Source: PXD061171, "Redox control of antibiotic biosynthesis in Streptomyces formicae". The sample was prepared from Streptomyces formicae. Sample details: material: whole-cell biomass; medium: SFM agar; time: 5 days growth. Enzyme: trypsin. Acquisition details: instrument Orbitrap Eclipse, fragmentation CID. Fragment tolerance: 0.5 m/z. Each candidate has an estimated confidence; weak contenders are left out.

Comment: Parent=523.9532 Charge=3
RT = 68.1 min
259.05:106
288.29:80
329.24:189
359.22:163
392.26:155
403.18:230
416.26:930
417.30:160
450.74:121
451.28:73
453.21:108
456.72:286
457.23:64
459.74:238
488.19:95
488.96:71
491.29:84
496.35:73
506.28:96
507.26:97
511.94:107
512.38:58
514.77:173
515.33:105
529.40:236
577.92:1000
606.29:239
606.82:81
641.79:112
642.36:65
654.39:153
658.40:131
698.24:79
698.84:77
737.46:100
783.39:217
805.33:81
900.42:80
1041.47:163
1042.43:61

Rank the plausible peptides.
- [+304.2071]-SVYEEEIGALR [very high, 99%]

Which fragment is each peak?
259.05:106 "n/a"
288.29:80 "y2"
329.24:189 "n/a"
359.22:163 "y3"
392.26:155 "b1"
403.18:230 "n/a"
416.26:930 "y4"
417.30:160 "y4 iso1"
450.74:121 "n/a"
451.28:73 "n/a"
453.21:108 "n/a"
456.72:286 "b5++"
457.23:64 "n/a"
459.74:238 "n/a"
488.19:95 "n/a"
488.96:71 "n/a"
491.29:84 "b2"
496.35:73 "n/a"
506.28:96 "n/a"
507.26:97 "n/a"
511.94:107 "n/a"
512.38:58 "n/a"
514.77:173 "n/a"
515.33:105 "n/a"
529.40:236 "y5"
577.92:1000 "b7++"
606.29:239 "b8++"
606.82:81 "n/a"
641.79:112 "b9++"
642.36:65 "n/a"
654.39:153 "b3"
658.40:131 "y6"
698.24:79 "b10++"
698.84:77 "n/a"
737.46:100 "n/a"
783.39:217 "b4"
805.33:81 "n/a"
900.42:80 "n/a"
1041.47:163 "b6"
1042.43:61 "b6 iso1"

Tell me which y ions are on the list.
y2, y3, y4, y5 and y6.